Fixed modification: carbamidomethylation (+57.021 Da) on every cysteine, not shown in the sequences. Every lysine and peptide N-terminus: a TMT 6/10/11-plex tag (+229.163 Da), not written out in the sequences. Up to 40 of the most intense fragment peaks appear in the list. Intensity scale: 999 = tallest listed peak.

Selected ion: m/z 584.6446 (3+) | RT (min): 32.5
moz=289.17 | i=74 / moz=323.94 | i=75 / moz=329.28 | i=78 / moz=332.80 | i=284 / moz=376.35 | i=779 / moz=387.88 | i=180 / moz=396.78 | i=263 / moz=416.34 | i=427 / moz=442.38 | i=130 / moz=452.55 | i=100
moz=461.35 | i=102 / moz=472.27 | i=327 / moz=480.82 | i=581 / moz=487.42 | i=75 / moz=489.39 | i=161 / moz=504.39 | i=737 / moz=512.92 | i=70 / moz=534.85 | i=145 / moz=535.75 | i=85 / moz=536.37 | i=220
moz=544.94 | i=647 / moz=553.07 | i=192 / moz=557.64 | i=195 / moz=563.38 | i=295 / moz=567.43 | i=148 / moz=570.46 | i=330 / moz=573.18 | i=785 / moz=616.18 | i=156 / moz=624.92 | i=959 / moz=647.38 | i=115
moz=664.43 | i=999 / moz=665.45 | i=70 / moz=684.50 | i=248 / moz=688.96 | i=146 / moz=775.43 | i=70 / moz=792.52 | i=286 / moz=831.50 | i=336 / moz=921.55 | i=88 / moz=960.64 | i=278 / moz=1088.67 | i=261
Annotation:
* 664.43 = y3
* 624.92 = b8(2+)
* 376.35 = y1
* 504.39 = y2
* 544.94 = b7(2+)
* 480.82 = b6(2+)
* 416.34 = b5(2+)
* 831.50 = b5
* 570.46 = b3
* 792.52 = y4
* 332.80 = y3(2+)
* 960.64 = b6
* 396.78 = y4(2+)
* 1088.67 = b7
* 684.50 = b4
* 688.96 = b9(2+)
* 534.85 = y6(2+)
* 442.38 = b2
* 461.35 = y5(2+)
* 452.55 = y5-H2O(2+)
* 921.55 = y5
* 329.28 = b1
* 487.42 = y2-NH3
* 665.45 = y3 13C
* 775.43 = y4-NH3
Sequence: VLQNM(+15.99)EQCQK
Confidence: secure, 99%
Runners-up: nothing close
Mods: oxidation on M5
Matched intensity: 73%
Cleavages seen: 9 of 9
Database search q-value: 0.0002
Source protein: Protein SAAL1 (SAAL1, Q96ER3)
Protein positions: 359-368
Taxon: Homo sapiens
Measured neutral mass: 1750.912 Da

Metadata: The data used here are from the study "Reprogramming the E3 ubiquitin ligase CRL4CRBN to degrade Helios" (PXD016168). The specimen is from Homo sapiens. Recorded for this sample: run type: fraction series; strain: Jurkat; material: cells; health: T-cell acute lymphoblastic leukemia cell line; time: 4 hours; tmt channels: vehicle (DMSO) x3, ALV1 1 µM, ALV2 1 µM; fraction: 15. The proteins were cleaved with trypsin. The mass spectrometer used was Orbitrap Fusion Lumos, with CID as the fragmentation method. Fragments were measured at unit resolution, so match them within 0.5 m/z.